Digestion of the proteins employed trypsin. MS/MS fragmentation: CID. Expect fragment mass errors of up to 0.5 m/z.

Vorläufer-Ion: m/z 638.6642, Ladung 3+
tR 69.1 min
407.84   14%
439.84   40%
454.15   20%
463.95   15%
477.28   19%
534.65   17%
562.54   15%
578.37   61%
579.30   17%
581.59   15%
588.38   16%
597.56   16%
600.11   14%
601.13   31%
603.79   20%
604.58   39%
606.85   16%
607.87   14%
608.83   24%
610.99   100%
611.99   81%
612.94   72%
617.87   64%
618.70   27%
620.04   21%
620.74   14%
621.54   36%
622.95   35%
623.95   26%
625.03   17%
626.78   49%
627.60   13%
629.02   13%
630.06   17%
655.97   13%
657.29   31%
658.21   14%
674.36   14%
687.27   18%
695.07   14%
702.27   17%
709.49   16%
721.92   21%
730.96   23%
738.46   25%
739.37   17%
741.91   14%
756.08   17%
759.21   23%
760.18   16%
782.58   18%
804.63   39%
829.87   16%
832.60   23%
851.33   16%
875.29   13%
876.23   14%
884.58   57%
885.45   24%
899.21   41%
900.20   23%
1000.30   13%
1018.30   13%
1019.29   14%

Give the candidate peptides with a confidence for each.
RLELLLSAGDSGTFFC(+57.02)K (confident, 99%)

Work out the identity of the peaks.
439.84 is b8-H2O++; 454.15 is y3+; 477.28 is b9++; 534.65 is b10++; 578.37 is b11++; 601.13 is y4+; 606.85 is b12++; 657.29 is b13++; 702.27 is y5+; 730.96 is b14++; 738.46 is b6+; 759.21 is y6+; 804.63 is b15++; 884.58 is b16++; 1018.30 is y9+

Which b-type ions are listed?
b6, b9, b10, b11, b12, b13, b14, b15 and b16.

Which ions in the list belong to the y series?
y3, y4, y5, y6 and y9.